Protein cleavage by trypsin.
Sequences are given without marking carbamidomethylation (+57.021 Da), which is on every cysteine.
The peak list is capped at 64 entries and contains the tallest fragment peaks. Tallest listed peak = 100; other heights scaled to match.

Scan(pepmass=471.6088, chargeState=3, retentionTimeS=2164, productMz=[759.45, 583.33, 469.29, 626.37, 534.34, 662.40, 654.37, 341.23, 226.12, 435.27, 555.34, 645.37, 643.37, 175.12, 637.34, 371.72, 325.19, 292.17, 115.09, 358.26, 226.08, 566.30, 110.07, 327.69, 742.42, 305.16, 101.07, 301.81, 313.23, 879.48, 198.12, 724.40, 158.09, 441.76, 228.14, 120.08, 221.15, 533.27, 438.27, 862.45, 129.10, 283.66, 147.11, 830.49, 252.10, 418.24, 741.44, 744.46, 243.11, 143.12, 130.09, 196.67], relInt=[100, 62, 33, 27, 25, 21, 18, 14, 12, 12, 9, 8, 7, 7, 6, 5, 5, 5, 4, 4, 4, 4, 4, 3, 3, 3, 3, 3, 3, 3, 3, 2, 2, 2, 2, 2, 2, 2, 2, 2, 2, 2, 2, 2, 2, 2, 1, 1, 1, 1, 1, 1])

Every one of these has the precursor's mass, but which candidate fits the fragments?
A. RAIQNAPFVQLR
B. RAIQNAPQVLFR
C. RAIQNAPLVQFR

RAIQNAPQVLFR, option B.

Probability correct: 0.99
Fragment assignments:
759.45 y6
583.33 b5
469.29 b4
626.37 a6
534.34 y4
662.40 y5
654.37 b6
341.23 b3
226.12 PQ internal
435.27 y3
555.34 a5
645.37 y5-NH3
175.12 y1
637.34 b6-NH3
371.72 y6-NH3++
325.19 PQV internal
292.17 b5++
566.30 b5-NH3
327.69 b6++
742.42 y6-NH3
305.16 y2-NH3
101.07 imm(Q)
313.23 a3
879.48 b8
198.12 PQ-CO internal
158.09 y1-NH3
228.14 b2
120.08 imm(F)
438.27 PQVL internal
862.45 b8-NH3
283.66 b5-NH3++
830.49 y7
418.24 y3-NH3
243.11 QN internal